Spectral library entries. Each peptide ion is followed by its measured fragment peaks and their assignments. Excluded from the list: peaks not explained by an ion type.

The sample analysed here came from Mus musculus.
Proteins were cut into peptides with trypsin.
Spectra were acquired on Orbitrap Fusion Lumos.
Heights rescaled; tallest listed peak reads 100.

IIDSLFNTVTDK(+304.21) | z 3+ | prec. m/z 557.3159
- 120.080 / 32 = Imm-F
- 173.128 / 9 = int. SL-CO
- 198.087 / 9 = int. NT-H2O
- 199.180 / 44 = a2
- 201.123 / 8 = int. SL
- 216.097 / 8 = int. NT
- 217.081 / 5 = int. TD
- 227.175 / 14 = b2
- 262.118 / 9 = int. FN
- 298.139 / 26 = int. IDS-H2O
- 305.214 / 18 = cleaved tag
- 316.150 / 16 = int. IDS
- 342.201 / 5 = b3
- 345.155 / 14 = int. FNT-H2O
- 363.166 / 6 = int. FNT
- 411.223 / 18 = b4-H2O
- 429.234 / 17 = b4
- 451.319 / 94 = y1
- 463.218 / 9 = int. DSLF
- 514.322 / 5 = a5
- 524.307 / 5 = b5-H2O
- 542.318 / 6 = b5
- 566.346 / 47 = y2
- 612.350 / 20 = y8-H2O²⁺
- 649.383 / 5 = y3-H2O
- 667.393 / 100 = y3
- 766.461 / 8 = y4
- 770.418 / 12 = y11-NH3²⁺
Confidence: 99%

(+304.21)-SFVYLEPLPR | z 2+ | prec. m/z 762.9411
- 120.080 / 33 = Imm-F
- 136.075 / 56 = Imm-Y
- 158.092 / 12 = y1-NH3
- 175.118 / 32 = y1
- 255.145 / 65 = y2-NH3
- 272.171 / 22 = y2
- 305.214 / 49 = cleaved tag
- 392.246 / 16 = b1
- 465.282 / 10 = y4-NH3
- 482.307 / 100 = y4
- 539.315 / 13 = b2
- 638.382 / 35 = b3
- 801.445 / 30 = b4
- 887.496 / 11 = y7
- 914.528 / 10 = b5
- 986.567 / 8 = y8
- 1043.572 / 13 = b6
- 1133.627 / 6 = y9
Confidence: 99%

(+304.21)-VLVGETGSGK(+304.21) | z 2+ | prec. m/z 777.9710
- 305.213 / 56 = cleaved tag
- 376.287 / 46 = a1
- 404.282 / 100 = b1
- 451.319 / 26 = y1
- 489.370 / 5 = a2
- 508.340 / 12 = y2
- 517.366 / 60 = b2
- 588.439 / 8 = a3
- 595.372 / 10 = y3
- 616.434 / 31 = b3
- 652.393 / 16 = y4
- 673.456 / 8 = b4
- 753.440 / 22 = y5
- 774.503 / 4 = a5
- 802.497 / 13 = b5
- 882.484 / 5 = y6
- 939.504 / 33 = y7
- 1020.563 / 4 = y8-H2O
- 1038.572 / 11 = y8
- 1047.599 / 4 = b8
- 1151.654 / 20 = y9
Confidence: 99%

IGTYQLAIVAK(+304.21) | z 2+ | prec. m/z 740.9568
- 136.075 / 68 = Imm-Y
- 157.133 / 7 = int. LA-CO
- 159.076 / 7 = int. GT
- 171.112 / 9 = b2
- 185.128 / 9 = int. LA
- 214.154 / 13 = int. QL-CO
- 237.123 / 16 = int. TY-CO
- 242.149 / 10 = int. QL
- 254.149 / 23 = b3-H2O
- 265.117 / 7 = int. TY
- 272.160 / 16 = b3
- 292.128 / 43 = int. YQ
- 305.214 / 39 = cleaved tag
- 313.186 / 10 = int. QLA
- 393.176 / 9 = int. TYQ
- 405.212 / 10 = int. YQL
- 451.319 / 100 = y1
- 522.356 / 83 = y2
- 545.269 / 8 = b5-H2O
- 621.424 / 56 = y3
- 734.508 / 30 = y4
- 805.544 / 29 = y5
- 918.627 / 13 = y6
Confidence: 99%